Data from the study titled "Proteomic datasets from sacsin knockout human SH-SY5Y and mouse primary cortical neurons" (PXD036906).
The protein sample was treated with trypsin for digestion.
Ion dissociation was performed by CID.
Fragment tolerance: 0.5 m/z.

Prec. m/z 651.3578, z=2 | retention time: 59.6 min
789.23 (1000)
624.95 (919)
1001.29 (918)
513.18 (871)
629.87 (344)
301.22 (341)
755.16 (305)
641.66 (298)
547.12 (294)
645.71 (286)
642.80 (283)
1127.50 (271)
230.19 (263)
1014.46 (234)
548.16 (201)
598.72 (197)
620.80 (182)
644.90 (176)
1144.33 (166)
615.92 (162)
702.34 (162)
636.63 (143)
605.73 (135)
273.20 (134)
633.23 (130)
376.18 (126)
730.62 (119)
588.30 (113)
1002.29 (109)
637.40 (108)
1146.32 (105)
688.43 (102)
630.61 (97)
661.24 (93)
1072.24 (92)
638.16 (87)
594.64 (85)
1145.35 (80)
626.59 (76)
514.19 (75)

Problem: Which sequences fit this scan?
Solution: [TMT6plex]-APDIEC[Carbamidomethyl]VLR [almost certain]

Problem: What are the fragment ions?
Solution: 273.20 -> a1, 301.22 -> b1, 513.18 -> b3, 514.19 -> b3 isotope, 547.12 -> y4, 755.16 -> b5, 789.23 -> y6, 1001.29 -> y8, 1002.29 -> y8 isotope, 1014.46 -> b7, 1127.50 -> b8